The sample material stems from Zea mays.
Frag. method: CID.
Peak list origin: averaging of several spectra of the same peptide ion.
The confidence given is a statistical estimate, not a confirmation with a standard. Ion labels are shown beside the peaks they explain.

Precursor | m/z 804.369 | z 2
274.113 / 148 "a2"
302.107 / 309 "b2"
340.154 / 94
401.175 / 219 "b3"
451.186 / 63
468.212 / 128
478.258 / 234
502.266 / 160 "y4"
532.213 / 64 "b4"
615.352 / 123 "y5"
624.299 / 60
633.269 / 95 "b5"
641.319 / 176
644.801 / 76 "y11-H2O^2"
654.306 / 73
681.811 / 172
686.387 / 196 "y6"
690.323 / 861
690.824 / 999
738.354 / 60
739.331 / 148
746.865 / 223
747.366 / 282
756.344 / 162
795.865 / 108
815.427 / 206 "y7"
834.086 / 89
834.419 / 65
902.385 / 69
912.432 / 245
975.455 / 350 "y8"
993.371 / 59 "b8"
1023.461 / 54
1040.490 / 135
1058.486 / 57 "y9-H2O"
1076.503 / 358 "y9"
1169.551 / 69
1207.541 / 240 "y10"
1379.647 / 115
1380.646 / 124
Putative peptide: DWVMTC[Carbamidomethyl]EALNNVR
Certainty: secure
Modifications: carbamidomethylation on C6; Chemical formula: C67H106N20O22S2; Bonds covered: 8 of 12; Residues the ladder does not order: D1-W2, N10-R13